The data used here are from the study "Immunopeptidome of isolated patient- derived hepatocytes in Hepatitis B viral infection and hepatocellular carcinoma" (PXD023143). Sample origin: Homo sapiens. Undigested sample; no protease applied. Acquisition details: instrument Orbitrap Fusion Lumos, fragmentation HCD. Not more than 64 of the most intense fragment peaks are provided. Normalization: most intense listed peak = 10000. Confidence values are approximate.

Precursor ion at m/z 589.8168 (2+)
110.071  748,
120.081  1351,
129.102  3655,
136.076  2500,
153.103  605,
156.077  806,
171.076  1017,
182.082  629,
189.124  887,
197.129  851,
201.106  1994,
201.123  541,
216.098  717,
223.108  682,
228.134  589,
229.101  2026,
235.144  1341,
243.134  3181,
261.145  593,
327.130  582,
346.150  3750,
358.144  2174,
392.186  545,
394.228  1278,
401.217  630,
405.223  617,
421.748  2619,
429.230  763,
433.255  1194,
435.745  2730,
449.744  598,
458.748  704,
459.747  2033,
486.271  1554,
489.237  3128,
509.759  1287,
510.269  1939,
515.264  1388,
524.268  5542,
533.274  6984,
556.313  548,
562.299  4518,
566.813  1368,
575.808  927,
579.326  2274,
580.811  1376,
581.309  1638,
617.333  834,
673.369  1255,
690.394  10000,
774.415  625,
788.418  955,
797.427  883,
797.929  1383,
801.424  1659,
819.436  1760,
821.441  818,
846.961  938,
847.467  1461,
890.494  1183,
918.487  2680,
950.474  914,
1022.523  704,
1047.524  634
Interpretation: RYLEKPMEI (firm)
Monoisotopic mass: 1177.6165 Da; Matched intensity: 48%; Cleavages seen: 7 of 8; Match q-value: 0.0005; Protein: Signal transducer and activator of transcription 3 (STAT3, P40763); Residues: 93-101; Taxon: Homo sapiens; Observed mass: 1177.619 Da; Order taken from the database: Y2-L3
Fragment matches:
110.071  748 (n/a),
120.081  1351 (n/a),
129.102  3655 (n/a),
136.076  2500 (imm Y),
153.103  605 (n/a),
156.077  806 (n/a),
171.076  1017 (n/a),
182.082  629 (n/a),
189.124  887 (n/a),
197.129  851 (n/a),
201.106  1994 (int(PM-CO)),
201.123  541 (n/a),
216.098  717 (n/a),
223.108  682 (n/a),
228.134  589 (n/a),
229.101  2026 (int(PM)),
235.144  1341 (n/a),
243.134  3181 (y2-H2O),
261.145  593 (y2),
327.130  582 (n/a),
346.150  3750 (n/a),
358.144  2174 (int(PME)),
392.186  545 (y3),
394.228  1278 (b6²⁺),
401.217  630 (n/a),
405.223  617 (n/a),
421.748  2619 (n/a),
429.230  763 (n/a),
433.255  1194 (b3),
435.745  2730 (n/a),
449.744  598 (n/a),
458.748  704 (n/a),
459.747  2033 (b7²⁺),
486.271  1554 (n/a),
489.237  3128 (y4),
509.759  1287 (n/a),
510.269  1939 (n/a),
515.264  1388 (b8-H2O²⁺),
524.268  5542 (b8²⁺),
533.274  6984 (n/a),
556.313  548 (n/a),
562.299  4518 (b4),
566.813  1368 (n/a),
575.808  927 (n/a),
579.326  2274 (n/a),
580.811  1376 (prec-H2O²⁺),
581.309  1638 (prec-H2O²⁺+i),
617.333  834 (y5),
673.369  1255 (b5-NH3),
690.394  10000 (b5),
774.415  625 (n/a),
788.418  955 (n/a),
797.427  883 (n/a),
797.929  1383 (n/a),
801.424  1659 (n/a),
819.436  1760 (n/a),
821.441  818 (n/a),
846.961  938 (n/a),
847.467  1461 (n/a),
890.494  1183 (a7),
918.487  2680 (b7),
950.474  914 (n/a),
1022.523  704 (y8),
1047.524  634 (b8)